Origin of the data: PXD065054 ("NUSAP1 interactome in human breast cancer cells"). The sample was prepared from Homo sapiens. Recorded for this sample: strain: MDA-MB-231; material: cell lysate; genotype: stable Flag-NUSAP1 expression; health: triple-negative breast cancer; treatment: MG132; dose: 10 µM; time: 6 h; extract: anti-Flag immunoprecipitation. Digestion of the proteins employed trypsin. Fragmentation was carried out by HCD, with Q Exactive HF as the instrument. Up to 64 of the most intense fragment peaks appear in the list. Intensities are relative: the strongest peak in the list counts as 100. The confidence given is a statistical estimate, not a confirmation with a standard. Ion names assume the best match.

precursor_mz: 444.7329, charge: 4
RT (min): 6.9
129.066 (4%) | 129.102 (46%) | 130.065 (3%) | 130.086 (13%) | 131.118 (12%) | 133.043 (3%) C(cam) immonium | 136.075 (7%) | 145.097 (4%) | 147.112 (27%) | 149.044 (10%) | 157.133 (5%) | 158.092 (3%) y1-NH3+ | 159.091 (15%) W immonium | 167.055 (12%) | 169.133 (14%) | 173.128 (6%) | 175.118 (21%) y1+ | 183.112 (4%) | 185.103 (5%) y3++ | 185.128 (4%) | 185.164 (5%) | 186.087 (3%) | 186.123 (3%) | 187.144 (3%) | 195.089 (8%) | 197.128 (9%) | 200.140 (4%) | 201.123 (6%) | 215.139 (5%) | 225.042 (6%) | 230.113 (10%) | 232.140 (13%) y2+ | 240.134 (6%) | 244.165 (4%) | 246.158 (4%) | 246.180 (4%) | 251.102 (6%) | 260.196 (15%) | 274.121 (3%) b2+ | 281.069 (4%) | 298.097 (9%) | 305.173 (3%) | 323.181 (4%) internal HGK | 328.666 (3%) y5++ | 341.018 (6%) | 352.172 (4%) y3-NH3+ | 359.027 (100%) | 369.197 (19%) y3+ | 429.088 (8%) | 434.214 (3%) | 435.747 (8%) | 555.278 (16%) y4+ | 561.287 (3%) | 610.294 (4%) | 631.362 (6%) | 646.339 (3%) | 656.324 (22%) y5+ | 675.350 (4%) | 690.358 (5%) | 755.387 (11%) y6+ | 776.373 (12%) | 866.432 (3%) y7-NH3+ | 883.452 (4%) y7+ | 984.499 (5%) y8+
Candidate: IC(cam)HGKPVTQVTWHGR (confident, 99%)
PTMs: carbamidomethylation on C2
Formula: C78H122N26O20S
Calculated mass: 1774.9049 Da
Precursor error: -1.4 ppm
Intensity explained: 25%
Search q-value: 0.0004
Order not shown by the fragments: I1-C2, H3-V7